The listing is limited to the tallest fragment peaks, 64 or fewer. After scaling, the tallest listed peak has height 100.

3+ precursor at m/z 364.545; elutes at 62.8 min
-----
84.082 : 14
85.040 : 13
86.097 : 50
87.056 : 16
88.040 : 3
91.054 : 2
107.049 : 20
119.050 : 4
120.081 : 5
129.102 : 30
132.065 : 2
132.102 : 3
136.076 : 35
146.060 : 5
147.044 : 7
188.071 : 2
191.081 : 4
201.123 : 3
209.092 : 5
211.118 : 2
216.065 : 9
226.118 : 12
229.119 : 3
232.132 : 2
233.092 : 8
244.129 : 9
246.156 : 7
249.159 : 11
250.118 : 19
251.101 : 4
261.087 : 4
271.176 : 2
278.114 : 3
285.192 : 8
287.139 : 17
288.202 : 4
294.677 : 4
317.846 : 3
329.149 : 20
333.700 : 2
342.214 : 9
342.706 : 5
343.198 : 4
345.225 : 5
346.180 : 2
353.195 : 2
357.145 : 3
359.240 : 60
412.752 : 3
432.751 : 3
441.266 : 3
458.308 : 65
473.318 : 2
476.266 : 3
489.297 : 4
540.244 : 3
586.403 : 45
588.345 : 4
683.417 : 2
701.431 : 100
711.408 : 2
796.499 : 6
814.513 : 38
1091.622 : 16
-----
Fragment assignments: y1 132.102, y3 359.240, y4 458.308, y5 586.403, y6 701.431, y7 814.513, y8²⁺ 489.297, b2 278.114, y3-NH3 342.214, y5-NH3²⁺ 285.192, y6-H2O 683.417, y6-NH3²⁺ 342.706, y7-H2O 796.499, b2-NH3 261.087, a1 87.056, a2 250.118, prec 1091.622, internal LD-CO 201.123, internal LD 229.119, internal DK 244.129, internal DKV 343.198, imm(K-NH3) 84.082, imm(L/I) 86.097, imm(D) 88.040, imm(Y) 136.076
Best match: NYLDKVRAL
Assignment confidence: 0.90
Could also be: NYLDKVARL - 0.05
Two adjacent residues could be the other way round.
Modified residues: none | Elemental formula: C49H82N14O14 | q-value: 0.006 | From protein: Keratin, type I cytoskeletal 24 (KRT24, Q2M2I5) | Measured neutral mass: 1090.613 Da | Residues the ladder does not order: R7-A8

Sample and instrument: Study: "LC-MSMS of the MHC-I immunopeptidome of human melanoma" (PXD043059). Sample species: Homo sapiens. Recorded for this sample: extract: MHC class I immunoprecipitated peptides. Data were acquired on peptides that had not been treated with a protease. Mass spectrometer: orbitrap.